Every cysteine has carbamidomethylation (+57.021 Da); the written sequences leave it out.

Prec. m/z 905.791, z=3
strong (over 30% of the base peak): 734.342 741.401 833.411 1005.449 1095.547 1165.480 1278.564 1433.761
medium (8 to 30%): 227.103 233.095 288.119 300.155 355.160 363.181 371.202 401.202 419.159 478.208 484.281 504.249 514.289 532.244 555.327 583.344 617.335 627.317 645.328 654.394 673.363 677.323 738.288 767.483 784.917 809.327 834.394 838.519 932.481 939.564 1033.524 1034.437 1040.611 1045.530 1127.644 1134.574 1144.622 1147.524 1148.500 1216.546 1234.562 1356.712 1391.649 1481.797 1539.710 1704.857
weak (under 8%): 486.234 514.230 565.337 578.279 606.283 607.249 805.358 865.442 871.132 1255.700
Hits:
  IGLSM[Oxidation]DASDQLSPEQSTTALVALHSK (very strong)
Theoretical neutral mass: 2714.3433 Da; Explained intensity: 22%; Cleavages seen: 13 of 25; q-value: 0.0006
Fragment assignments: 355.160: int. PEQ | 371.202: y3 | 484.281: y4 | 555.327: y5 | 654.394: y6 | 741.401: y14^2 | 767.483: y7 | 784.917: y15^2 | 838.519: y8 | 939.564: y9 | 1033.524: y20-NH3^2 | 1034.437: b10 | 1040.611: y10 | 1127.644: y11 | 1147.524: b11 | 1216.546: b12-H2O | 1234.562: b12 | 1255.700: y12 | 1481.797: y14

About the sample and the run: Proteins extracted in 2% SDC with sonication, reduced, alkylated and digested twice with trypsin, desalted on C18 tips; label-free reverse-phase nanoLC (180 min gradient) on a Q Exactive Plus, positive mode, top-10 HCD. Proteins were subjected to digestion with trypsin. Fragmentation = HCD.